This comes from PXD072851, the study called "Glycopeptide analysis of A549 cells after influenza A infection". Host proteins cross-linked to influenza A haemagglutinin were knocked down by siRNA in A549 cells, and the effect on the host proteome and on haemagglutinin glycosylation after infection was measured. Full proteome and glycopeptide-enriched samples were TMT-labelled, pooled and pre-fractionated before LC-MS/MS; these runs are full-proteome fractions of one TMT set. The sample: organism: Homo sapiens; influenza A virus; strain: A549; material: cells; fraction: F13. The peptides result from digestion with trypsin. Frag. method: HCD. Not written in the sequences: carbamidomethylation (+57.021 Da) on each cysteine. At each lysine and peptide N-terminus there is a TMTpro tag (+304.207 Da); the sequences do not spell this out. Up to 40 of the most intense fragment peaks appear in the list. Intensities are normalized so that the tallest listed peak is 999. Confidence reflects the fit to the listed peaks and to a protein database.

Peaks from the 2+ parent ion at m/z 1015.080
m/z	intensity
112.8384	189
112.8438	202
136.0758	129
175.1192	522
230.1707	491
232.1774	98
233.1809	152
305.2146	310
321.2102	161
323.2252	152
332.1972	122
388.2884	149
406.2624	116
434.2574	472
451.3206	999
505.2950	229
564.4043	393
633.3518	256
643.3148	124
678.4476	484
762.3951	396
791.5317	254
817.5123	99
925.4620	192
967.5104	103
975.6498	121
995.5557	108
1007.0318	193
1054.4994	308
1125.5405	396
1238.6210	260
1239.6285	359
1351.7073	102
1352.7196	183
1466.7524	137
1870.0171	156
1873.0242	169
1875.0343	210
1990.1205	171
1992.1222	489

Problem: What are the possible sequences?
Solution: Q(deam)AQEYEALLNIK (almost certain, 99%)

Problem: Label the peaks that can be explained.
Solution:
  136.0758 imm. Y
  305.2146 intact tag
  406.2624 a_1+
  434.2574 b_1+
  451.3206 y_1+
  505.2950 b_2+
  564.4043 y_2+
  633.3518 b_3+
  678.4476 y_3+
  762.3951 b_4+
  791.5317 y_4+
  925.4620 b_5+
  975.6498 y_6+
  1054.4994 b_6+
  1125.5405 b_7+
  1238.6210 b_8+
  1239.6285 b_8+ M+1
  1351.7073 b_9+

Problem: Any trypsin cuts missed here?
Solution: The peptide contains none.

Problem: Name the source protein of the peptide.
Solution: Keratin, type I cytoskeletal 18 (KRT18, P05783, Homo sapiens), residues 359 to 370.

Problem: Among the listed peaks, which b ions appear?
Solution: b1, b2, b3, b4, b5, b6, b7, b8 and b9.

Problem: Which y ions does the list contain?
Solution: y1, y2, y3, y4 and y6.